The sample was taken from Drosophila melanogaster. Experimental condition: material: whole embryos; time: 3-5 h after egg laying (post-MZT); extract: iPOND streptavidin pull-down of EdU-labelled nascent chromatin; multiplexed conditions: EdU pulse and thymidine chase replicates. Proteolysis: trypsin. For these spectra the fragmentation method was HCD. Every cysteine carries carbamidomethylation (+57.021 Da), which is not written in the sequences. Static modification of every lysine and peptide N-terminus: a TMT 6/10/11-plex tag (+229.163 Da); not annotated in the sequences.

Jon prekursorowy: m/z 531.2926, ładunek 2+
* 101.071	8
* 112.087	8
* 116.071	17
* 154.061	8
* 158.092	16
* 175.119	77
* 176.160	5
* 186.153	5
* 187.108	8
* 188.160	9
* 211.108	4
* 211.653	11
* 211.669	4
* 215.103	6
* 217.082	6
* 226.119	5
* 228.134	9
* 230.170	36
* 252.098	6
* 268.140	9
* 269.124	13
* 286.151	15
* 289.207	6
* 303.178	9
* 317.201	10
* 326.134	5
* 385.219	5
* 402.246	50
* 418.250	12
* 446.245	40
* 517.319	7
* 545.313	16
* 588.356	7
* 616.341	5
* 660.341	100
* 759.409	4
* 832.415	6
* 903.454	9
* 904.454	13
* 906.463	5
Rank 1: SEVDVQR
Probability correct: 99%
Formula: C41[13C]4H77N12[15N]O16 | Explained intensity: 75% | Bonds covered: 6 of 6 | Protein match: LD11307p (Dmel\CG8545, A1Z909) | Protein positions: 531-537 | Species: Drosophila melanogaster | Residues the ladder does not order: none
Assigned peaks:
* 101.071	8 (imm(Q))
* 112.087	8 (imm(R-NH3))
* 116.071	17 (unassigned)
* 154.061	8 (unassigned)
* 158.092	16 (y1-NH3)
* 175.119	77 (y1)
* 176.160	5 (unassigned)
* 186.153	5 (unassigned)
* 187.108	8 (internal VD-CO)
* 188.160	9 (unassigned)
* 211.108	4 (unassigned)
* 211.653	11 (unassigned)
* 211.669	4 (unassigned)
* 215.103	6 (internal VD)
* 217.082	6 (unassigned)
* 226.119	5 (unassigned)
* 228.134	9 (internal VQ)
* 230.170	36 (whole tag)
* 252.098	6 (unassigned)
* 268.140	9 (unassigned)
* 269.124	13 (unassigned)
* 286.151	15 (y2-NH3)
* 289.207	6 (a1)
* 303.178	9 (y2)
* 317.201	10 (b1)
* 326.134	5 (unassigned)
* 385.219	5 (y3-NH3)
* 402.246	50 (y3)
* 418.250	12 (a2)
* 446.245	40 (b2)
* 517.319	7 (a3)
* 545.313	16 (b3)
* 588.356	7 (unassigned)
* 616.341	5 (y5)
* 660.341	100 (b4)
* 759.409	4 (b5)
* 832.415	6 (unassigned)
* 903.454	9 (unassigned)
* 904.454	13 (unassigned)
* 906.463	5 (unassigned)